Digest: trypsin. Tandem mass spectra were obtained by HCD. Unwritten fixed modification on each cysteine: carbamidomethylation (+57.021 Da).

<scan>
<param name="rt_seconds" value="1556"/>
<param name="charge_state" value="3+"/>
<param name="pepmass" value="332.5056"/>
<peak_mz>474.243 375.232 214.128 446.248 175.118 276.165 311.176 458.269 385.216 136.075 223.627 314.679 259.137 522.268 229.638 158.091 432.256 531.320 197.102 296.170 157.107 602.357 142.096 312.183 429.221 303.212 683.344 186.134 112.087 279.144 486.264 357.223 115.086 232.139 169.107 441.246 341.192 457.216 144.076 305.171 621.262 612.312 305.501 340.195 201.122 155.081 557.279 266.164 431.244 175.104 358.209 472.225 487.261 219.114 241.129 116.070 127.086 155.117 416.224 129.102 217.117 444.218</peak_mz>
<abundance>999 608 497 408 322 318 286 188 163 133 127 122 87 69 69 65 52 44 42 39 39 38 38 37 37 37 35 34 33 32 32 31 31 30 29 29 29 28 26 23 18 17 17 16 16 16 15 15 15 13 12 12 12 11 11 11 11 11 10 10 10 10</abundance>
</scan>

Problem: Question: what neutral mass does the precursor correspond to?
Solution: Taking the proton mass 1.00728 off the m/z and then multiplying by 3 gives 994.495 Da.

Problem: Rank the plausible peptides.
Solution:
#1 RGPYM(ox)VTR (99%)

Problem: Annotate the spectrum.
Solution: imm(R-NH3) 112.087 | int GP-CO 127.086 | imm(Y) 136.075 | int GP 155.081 | y(1)-H2O 157.107 | y(1)-NH3 158.091 | y(1) 175.118 | a(2) 186.134 | b(2)-NH3 197.102 | int VT 201.122 | b(2) 214.128 | y(2)-NH3 259.137 | y(2) 276.165 | parent-CH4SO+++ 311.176 | y(3)-H2O 357.223 | y(3)-NH3 358.209 | y(3) 375.232 | a(4) 446.248 | b(4)-NH3 457.216 | y(4)-CH4SO 458.269 | b(4) 474.243 | y(4) 522.268 | b(5)-CH4SO 557.279

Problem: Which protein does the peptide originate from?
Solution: Protein FAM219B (FAM219B, Q5XKK7), residues 56 to 63.

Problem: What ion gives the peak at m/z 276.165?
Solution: Peak at m/z 276.165, assigned y(2): the last 2 residues (TR), charge 1+.